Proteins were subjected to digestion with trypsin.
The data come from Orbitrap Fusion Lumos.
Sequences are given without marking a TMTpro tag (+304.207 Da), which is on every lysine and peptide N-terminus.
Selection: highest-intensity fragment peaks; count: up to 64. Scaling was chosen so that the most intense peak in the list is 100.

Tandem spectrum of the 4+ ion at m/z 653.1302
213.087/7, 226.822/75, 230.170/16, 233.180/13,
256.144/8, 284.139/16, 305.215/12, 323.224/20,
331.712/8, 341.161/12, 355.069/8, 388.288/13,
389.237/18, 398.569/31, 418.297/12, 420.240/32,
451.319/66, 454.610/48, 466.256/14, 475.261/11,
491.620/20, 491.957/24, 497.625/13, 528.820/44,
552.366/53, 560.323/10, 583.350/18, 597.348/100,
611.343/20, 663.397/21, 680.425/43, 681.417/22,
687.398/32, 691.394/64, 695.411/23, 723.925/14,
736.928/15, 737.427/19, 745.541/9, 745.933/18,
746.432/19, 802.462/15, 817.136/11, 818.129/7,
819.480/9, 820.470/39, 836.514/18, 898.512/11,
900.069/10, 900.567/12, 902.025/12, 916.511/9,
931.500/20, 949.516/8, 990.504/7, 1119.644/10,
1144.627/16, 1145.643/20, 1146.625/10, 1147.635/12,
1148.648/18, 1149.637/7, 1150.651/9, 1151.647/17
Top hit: N(+0.98)FGKHPVTPWGVQTK 0.99
Modifications: deamidation on N1; Molecular formula: C103[13C]21H192N24[15N]6O30; Calculated monoisotopic mass: 2608.4947 Da; Backbone bonds with an ion: 9 of 14; Measured neutral mass: 2608.492 Da; Order not fixed by the main ion series: F2-K4, P6-V7, P9-W10, G11-V12
Fragment ions: whole tag = 305.215 | y3-H2O++ = 331.712 | PWG internal = 341.161 | b5+++ = 398.569 | b1+ = 420.240 | y1+ = 451.319 | b8+++ = 497.625 | b4++ = 528.820 | y2+ = 552.366 | y7++ = 560.323 | b5++ = 597.348 | y3-NH3+ = 663.397 | y3+ = 680.425 | b7++ = 695.411 | b8-H2O++ = 736.928 | b8-H2O++ isotope = 737.427 | b8++ = 745.933 | b8++ isotope = 746.432 | y5-NH3+ = 819.480 | y5+ = 836.514 | y7+ = 1119.644